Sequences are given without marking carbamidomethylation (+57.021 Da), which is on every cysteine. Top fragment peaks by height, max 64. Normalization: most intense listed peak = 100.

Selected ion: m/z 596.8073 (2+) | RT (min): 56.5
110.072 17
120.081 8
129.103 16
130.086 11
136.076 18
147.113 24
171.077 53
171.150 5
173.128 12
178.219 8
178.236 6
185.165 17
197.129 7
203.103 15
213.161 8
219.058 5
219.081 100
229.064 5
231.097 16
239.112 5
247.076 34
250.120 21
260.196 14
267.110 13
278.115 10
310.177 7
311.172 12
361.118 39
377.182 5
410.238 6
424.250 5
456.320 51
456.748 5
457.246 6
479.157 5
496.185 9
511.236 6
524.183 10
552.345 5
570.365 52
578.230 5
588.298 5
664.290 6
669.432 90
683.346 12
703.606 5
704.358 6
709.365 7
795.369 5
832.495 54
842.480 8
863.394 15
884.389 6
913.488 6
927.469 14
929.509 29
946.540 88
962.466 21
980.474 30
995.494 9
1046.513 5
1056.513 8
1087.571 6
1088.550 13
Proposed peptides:
* DMNYVNPVIK [0.99]
Theoretical neutral mass: 1191.5958 Da; Precursor error: +3.6 ppm; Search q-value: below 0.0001; Precursor neutral mass: 1191.600 Da; Residues whose order the peaks leave open: D1-M2, P7-V8
Peaks accounted for:
m/z 129.103: y1-H2O+
m/z 130.086: y1-NH3+
m/z 136.076: imm(Y)
m/z 147.113: y1+
m/z 185.165: VI-CO internal
m/z 197.129: PV internal
m/z 213.161: VI internal
m/z 219.081: a2+
m/z 229.064: b2-H2O+
m/z 247.076: b2+
m/z 250.120: NY-CO internal
m/z 260.196: y2+
m/z 278.115: NY internal
m/z 311.172: VNP internal
m/z 361.118: b3+
m/z 377.182: NYV internal
m/z 456.320: y4+
m/z 496.185: a4+
m/z 524.183: b4+
m/z 570.365: y5+
m/z 588.298: p-NH3++
m/z 669.432: y6+
m/z 832.495: y7+
m/z 929.509: y8-NH3+
m/z 946.540: y8+
m/z 1046.513: b9+

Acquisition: Enzyme used for proteolysis: trypsin. Instrument: Orbitrap Fusion Lumos, HCD.